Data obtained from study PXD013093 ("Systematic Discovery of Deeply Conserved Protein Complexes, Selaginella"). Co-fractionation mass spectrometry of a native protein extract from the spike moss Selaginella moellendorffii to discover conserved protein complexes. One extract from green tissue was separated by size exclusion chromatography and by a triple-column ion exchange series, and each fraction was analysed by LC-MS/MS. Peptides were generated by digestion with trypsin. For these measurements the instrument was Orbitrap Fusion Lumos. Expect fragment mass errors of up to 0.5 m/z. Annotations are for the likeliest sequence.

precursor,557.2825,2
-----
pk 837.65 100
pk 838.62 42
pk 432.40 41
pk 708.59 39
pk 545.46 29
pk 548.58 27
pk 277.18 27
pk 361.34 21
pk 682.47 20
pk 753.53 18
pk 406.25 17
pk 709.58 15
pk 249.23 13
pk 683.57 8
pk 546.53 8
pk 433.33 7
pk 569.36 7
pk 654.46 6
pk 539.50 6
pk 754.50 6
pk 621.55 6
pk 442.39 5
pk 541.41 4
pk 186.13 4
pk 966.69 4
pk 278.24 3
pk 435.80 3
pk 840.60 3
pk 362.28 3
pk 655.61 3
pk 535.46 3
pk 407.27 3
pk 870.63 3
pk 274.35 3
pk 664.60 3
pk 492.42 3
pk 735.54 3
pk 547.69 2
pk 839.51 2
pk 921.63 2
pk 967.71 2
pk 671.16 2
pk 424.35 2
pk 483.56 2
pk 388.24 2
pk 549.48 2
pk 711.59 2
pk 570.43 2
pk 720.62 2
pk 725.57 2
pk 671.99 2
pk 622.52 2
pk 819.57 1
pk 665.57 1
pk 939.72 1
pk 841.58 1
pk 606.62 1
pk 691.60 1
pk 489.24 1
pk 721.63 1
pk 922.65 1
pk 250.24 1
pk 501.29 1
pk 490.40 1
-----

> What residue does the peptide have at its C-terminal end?
Arginine, symbol R.

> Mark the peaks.
* 274.35 = y2
* 361.34 = y3
* 432.40 = y4
* 545.46 = y5
* 708.59 = y6
* 837.65 = y7
* 966.69 = y8
* 277.18 = b2
* 406.25 = b3
* 569.36 = b4
* 682.47 = b5
* 753.53 = b6
* 840.60 = b7
* 735.54 = b6-H2O
* 921.63 = b8-H2O
* 249.23 = a2
* 541.41 = a4
* 654.46 = a5
* 548.58 = prec-H2O++
* 362.28 = y3 iso1
* 407.27 = b3 iso1
* 433.33 = y4 iso1
* 546.53 = y5 iso1
* 570.43 = b4 iso1
* 683.57 = b5 iso1
* 709.58 = y6 iso1
* 754.50 = b6 iso1
* 838.62 = y7 iso1
* 841.58 = b7 iso1
* 922.65 = b8-H2O iso1
* 967.71 = y8 iso1

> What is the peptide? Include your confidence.
1. FEEYLASVR (99%)

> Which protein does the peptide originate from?
long-chain-alcohol oxidase (SELMODRAFT_116855, D8SH84), residues 566 to 574; it is shared, with other genes numbering 2.

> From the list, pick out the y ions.
y2, y3, y4, y5, y6, y7 and y8.

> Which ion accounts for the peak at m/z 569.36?
What appears at m/z 569.36 is b4, namely the first 4 residues (FEEY), charge 1+.

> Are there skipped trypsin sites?
No missed sites.